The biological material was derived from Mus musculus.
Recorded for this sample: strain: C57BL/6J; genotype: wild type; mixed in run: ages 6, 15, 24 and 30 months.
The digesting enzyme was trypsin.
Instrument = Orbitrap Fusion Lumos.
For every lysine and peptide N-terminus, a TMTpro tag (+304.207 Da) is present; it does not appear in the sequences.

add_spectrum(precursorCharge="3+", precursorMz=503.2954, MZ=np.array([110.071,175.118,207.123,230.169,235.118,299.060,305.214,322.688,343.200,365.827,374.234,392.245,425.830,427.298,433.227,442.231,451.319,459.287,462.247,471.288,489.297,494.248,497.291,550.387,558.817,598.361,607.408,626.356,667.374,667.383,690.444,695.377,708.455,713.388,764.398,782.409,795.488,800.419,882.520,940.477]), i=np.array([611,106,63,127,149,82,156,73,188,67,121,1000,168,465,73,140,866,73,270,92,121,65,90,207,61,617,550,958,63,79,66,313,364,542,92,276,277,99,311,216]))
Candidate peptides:
1. SPHSSTGVK - 0.99
Modifications: only the fixed ones | Molecular formula: C53[13C]14H112N14[15N]4O20 | Monoisotopic mass: 1506.8651 Da | Precursor error: -0.5 ppm | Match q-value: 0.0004 | From protein: Cullin-associated NEDD8-dissociated protein 2 (Cand2, Q6ZQ73) | Residues: 831-839 | Protein's organism: Mus musculus | Observed mass: 1506.864 Da
Assigned peaks:
110.071: H immonium
207.123: PH-CO internal
235.118: PH internal
305.214: cleaved tag
392.245: b1
442.231: b6-H2O++
451.319: y1
471.288: b2-H2O
489.297: b2
497.291: p-H2O+++
550.387: y2
558.817: y8++
598.361: a3
607.408: y3
626.356: b3
690.444: y4-H2O
695.377: b4-H2O
708.455: y4
713.388: b4
782.409: b5-H2O
795.488: y5
800.419: b5
882.520: y6
940.477: b7-H2O